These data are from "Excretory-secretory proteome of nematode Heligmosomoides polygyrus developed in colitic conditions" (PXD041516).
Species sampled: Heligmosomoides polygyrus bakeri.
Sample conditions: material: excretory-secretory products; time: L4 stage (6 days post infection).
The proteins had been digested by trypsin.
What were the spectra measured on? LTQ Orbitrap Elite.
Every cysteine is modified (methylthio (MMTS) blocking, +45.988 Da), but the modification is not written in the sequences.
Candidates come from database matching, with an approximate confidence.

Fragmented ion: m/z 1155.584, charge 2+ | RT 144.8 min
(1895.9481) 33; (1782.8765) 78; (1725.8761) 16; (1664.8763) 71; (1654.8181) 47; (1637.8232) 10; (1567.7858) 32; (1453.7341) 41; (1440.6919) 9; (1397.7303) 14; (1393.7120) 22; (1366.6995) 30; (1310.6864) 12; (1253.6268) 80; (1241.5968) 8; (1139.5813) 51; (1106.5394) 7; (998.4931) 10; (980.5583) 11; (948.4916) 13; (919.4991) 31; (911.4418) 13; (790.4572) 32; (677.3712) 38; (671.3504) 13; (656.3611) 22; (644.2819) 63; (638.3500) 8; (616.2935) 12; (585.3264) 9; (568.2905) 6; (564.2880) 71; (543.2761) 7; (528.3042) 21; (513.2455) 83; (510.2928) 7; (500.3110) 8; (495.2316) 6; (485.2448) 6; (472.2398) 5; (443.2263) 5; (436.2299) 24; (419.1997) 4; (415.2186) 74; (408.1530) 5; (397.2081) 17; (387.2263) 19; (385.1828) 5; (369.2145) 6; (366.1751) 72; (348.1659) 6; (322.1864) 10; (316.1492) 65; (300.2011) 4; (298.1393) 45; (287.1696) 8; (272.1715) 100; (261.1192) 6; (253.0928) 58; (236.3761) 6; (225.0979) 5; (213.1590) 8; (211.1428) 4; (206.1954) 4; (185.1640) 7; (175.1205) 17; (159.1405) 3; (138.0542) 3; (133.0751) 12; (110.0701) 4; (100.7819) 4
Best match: N[Deamidated]SLVIGASNSINGYELIQNFR (85%)
Formula: C101H160N28O34
Calculated mass: 2309.1652 Da
Explained intensity: 58%
Cleavages seen: 17 of 20
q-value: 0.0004
Protein match: Carboxylic ester hydrolase (ACE-1, F6LW93)
Residues: 540-560
Order not fixed by the main ion series: N1-L3, G13-Y14
Fragment assignments:
175.12: y1
185.16: internal-LV-CO
213.16: internal-LV
298.14: b3-H2O
316.15: b3
322.19: y2
387.23: a4
397.21: b4-H2O
415.22: b4
419.20: y3-NH3
436.23: y3
500.31: a5
510.29: b5-H2O
528.30: b5
564.29: y4
568.29: b6-NH3
585.33: b6
638.35: b7-H2O
656.36: b7
677.37: y5
790.46: y6
919.50: y7
948.49: y17++
1139.58: y9
1253.63: y10
1366.70: y11
1453.73: y12
1567.79: y13
1654.82: y14
1725.88: y15
1782.88: y16
1895.95: y17